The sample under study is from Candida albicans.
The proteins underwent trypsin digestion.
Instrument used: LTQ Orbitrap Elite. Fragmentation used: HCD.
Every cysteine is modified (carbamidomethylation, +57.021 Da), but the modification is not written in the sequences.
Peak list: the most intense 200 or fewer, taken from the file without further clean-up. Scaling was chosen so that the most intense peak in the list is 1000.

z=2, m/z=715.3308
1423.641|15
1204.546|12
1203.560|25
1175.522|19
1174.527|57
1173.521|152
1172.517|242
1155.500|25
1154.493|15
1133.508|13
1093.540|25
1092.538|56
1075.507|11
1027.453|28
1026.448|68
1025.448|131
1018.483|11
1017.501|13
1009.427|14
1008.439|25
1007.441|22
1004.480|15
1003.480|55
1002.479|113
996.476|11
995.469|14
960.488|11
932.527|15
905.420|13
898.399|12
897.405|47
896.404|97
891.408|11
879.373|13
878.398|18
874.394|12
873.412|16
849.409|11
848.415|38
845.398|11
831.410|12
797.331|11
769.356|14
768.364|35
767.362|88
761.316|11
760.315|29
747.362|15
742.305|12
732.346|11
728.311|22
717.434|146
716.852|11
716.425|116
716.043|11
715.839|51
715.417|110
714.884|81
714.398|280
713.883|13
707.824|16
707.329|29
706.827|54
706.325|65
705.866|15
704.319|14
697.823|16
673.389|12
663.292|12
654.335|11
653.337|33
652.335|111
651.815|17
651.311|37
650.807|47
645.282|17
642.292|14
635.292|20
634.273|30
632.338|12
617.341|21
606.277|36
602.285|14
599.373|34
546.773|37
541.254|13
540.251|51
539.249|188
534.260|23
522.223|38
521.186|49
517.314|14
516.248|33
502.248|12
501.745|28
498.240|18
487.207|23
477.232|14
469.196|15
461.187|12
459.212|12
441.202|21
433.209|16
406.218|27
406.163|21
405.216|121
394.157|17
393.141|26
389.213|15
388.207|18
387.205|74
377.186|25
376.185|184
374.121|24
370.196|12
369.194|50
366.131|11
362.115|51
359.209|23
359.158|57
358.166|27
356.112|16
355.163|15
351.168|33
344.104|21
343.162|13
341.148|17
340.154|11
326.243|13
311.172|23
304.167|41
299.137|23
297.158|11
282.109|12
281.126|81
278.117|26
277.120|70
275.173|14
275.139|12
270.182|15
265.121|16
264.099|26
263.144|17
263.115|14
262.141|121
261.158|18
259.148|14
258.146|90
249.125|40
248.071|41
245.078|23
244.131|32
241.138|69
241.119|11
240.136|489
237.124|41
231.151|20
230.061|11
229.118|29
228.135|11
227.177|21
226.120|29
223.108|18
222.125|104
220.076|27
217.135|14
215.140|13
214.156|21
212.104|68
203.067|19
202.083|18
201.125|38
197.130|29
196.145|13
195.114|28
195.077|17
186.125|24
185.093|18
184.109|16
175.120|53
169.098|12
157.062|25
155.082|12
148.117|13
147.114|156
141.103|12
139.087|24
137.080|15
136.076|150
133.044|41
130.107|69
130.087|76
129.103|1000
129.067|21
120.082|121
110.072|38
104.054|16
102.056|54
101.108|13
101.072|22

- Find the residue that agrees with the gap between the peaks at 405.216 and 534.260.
  The gap amounts to 129.044; the matching residue is glutamate (E) at residue mass 129.043.

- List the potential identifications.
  {"EKFEEDIYNDK": "very strong"}

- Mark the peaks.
  101.108 imm. K, 102.056 a(1), 120.082 imm. F, 129.103 y(1)-H2O, 130.087 y(1)-NH3, 130.107 y(1)-H2O+i, 136.076 imm. Y, 137.080 imm. Y+i, 147.114 y(1), 148.117 y(1)+i, 201.125 internal-DI-CO, 229.118 internal-DI, 240.136 b(2)-H2O, 241.119 b(2)-NH3, 241.138 b(2)-H2O+i, 244.131 y(2)-H2O, 245.078 internal-ED, 249.125 internal-FE-CO, 258.146 b(2), 259.148 b(2)+i, 262.141 y(2), 263.144 y(2)+i, 277.120 internal-FE, 278.117 internal-YN, 340.154 internal-EDI-H2O, 356.112 internal-EED-H2O, 358.166 internal-EDI, 359.158 y(3)-NH3, 374.121 internal-EED, 376.185 y(3), 377.186 y(3)+i, 387.205 b(3)-H2O, 388.207 b(3)-H2O+i, 393.141 internal-YND, 405.216 b(3), 406.163 internal-FEE, 406.218 b(3)+i, 487.207 internal-EEDI, 516.248 b(4)-H2O, 522.223 y(4)-NH3, 534.260 b(4), 539.249 y(4), 540.251 y(4)+i, 541.254 y(4)+2i, 642.292 y(10)-NH3²⁺, 650.807 y(10)²⁺, 651.311 y(10)²⁺+i, 651.815 y(10)²⁺+2i, 652.335 y(5), 653.337 y(5)+i, 654.335 y(5)+2i, 706.325 precursor-H2O²⁺, 706.827 precursor-H2O²⁺+i, 707.329 precursor-H2O²⁺+2i, 707.824 precursor-H2O²⁺+3i, 760.315 b(6)-H2O, 761.316 b(6)-H2O+i, 767.362 y(6), 768.364 y(6)+i, 873.412 b(7)-H2O, 874.394 b(7)-NH3, 878.398 y(7)-H2O, 879.373 y(7)-NH3, 891.408 b(7), 896.404 y(7), 897.405 y(7)+i, 1007.441 y(8)-H2O, 1008.439 y(8)-H2O+i, 1025.448 y(8), 1026.448 y(8)+i, 1027.453 y(8)+2i, 1155.500 y(9)-NH3, 1172.517 y(9), 1173.521 y(9)+i, 1174.527 y(9)+2i, 1175.522 y(9)+3i

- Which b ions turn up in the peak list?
  b2, b3, b4 and b7.

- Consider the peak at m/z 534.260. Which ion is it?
  m/z 534.260 represents b(4), namely the first 4 residues (EKFE), charge 1+.